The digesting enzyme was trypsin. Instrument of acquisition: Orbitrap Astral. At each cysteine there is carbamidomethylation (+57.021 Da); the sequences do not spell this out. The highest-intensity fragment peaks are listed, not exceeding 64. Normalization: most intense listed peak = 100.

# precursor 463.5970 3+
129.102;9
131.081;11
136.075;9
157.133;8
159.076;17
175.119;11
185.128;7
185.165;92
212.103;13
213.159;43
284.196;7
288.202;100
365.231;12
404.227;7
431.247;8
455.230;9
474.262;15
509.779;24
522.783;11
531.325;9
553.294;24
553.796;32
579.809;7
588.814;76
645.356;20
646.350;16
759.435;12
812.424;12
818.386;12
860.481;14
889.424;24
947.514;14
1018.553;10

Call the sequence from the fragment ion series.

The precursor m/z of 463.5970 at charge 3+ translates to a neutral mass of 1387.769 Da.

In the y series, reading runs from the C-terminus and begins at water plus a proton (19.018):
y1 175.119: +156.101 = R
y2 288.202: +113.083 = L/I
y4 531.325: +243.123 = a gap, perhaps D + K, or R + S
y5 646.350: +115.025 = D
y6 759.435: +113.085 = L/I
y7 860.481: +101.046 = T
y8 947.514: +87.033 = S
y9 1018.553: +71.039 = A
Step from the last y ion to MH+: 370.22 = an unread stretch

b ladder, read from the N-terminal end, beginning with a proton (1.007):
b2 213.159: +212.152 = a gap, perhaps L/I + V
b3 284.196: +71.037 = A

From b 284.196, y 1018.553 and the neutral mass: 87.03 = S

These singly charged ions give only part of the sequence: [212.152]ASASTLD[243.123]LR. Read L as L or I.

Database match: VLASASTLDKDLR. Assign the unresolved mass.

212.152 Da is VL, whose residues add up to 212.152.
243.123 Da is KD, whose residues add up to 243.122.
Peptide mass: 1387.767 Da (calculated).

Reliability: high, 99%
Peak identities:
- int(AS-28), 131.081
- int(LA-28), 157.133
- int(AS), 159.076
- y1, 175.119
- int(LA), 185.128
- a2, 185.165
- b2, 213.159
- b3, 284.196
- y2, 288.202
- y8^2+, 474.262
- y9^2+, 509.779
- y4, 531.325
- y10^2+, 553.294
- y10^2+ M+1, 553.796
- y11-18^2+, 579.809
- y11^2+, 588.814
- y12^2+, 645.356
- y5, 646.350
- y6, 759.435
- y7, 860.481
- y8, 947.514
- y9, 1018.553